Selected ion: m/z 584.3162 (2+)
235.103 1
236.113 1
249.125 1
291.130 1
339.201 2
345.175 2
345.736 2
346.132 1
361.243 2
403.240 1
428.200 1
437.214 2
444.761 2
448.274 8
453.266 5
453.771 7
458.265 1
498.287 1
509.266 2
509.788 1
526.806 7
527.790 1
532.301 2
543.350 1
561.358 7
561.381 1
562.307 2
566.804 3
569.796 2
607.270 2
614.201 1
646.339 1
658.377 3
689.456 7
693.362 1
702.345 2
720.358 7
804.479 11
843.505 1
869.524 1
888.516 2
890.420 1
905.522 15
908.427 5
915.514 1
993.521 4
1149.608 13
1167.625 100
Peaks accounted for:
parent+	1167.63
y8+	905.52
y7+	804.48
y4+	448.27
y9++	526.81
y5+	561.36
y6+	689.46
b6+	720.36
y8++	453.27
b8+	908.43
b5+	607.27
b6-H2O+	702.35
internal-TDK	345.18
y3+	361.24
b8-H2O+	890.42
y5-H2O+	543.35
Plausible peptides:
1. DFTDKLSTIK (very high, 99%)
Modified residues: none; Bond coverage: 8 of 9; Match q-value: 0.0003

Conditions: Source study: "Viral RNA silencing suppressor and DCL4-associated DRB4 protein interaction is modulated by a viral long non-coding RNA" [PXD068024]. Sample: Nicotiana benthamiana. The study searches for host protein partners of the beet necrotic yellow vein virus silencing suppressor p14 in Nicotiana benthamiana leaves. Partners were captured by anti-Flag immunoprecipitation of transiently expressed Flag-p14 (against untagged p14) and by TurboID proximity labelling of TurboID-EYFP-p14 (against TurboID-EYFP), three biological replicates per construct, followed by LC-MS/MS. Sample details: material: leaf; treatment: TurboID-EYFP-p14 (bait); extract: streptavidin enrichment of biotinylated proteins; dose: 200 µM biotin; time: 40 h post-infiltration plus 6 h biotin; method: timsTOF Pro 2, DDA. The protease here was trypsin.